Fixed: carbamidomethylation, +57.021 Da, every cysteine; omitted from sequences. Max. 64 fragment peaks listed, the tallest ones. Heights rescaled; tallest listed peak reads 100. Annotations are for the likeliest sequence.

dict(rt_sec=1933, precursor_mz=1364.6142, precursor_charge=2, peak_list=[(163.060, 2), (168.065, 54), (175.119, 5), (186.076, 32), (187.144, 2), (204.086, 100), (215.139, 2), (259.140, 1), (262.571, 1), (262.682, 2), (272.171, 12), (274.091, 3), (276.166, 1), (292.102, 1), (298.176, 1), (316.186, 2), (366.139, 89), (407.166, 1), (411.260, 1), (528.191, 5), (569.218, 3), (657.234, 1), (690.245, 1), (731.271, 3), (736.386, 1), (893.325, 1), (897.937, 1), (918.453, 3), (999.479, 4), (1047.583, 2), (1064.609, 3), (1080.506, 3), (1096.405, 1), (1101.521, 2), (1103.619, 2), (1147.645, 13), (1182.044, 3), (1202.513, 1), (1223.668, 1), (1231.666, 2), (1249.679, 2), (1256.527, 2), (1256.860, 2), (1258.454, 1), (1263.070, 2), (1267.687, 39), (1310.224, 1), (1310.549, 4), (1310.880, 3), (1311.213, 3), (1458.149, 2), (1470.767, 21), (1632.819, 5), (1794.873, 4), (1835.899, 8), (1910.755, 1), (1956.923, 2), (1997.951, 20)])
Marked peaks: 168.065 = ox HexNAc-2H2O; 175.119 = y1; 186.076 = ox HexNAc-H2O; 187.144 = a2; 204.086 = ox HexNAc; 215.139 = b2; 259.140 = y2-NH3; 276.166 = y2; 298.176 = b3-H2O; 316.186 = b3; 366.139 = ox HexHexNAc; 411.260 = b4-H2O; 528.191 = ox Hex2HexNAc; 897.937 = Y4^2; 1064.609 = Y0; 1267.687 = Y1; 1470.767 = Y2; 1632.819 = Y3; 1794.873 = Y4; 1956.923 = Y5
Sequence: TLTLFNVTR plus an N-glycan near 1664 Da; its composition is open - 90%

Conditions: enzyme=trypsin. Fragmentation mode: HCD.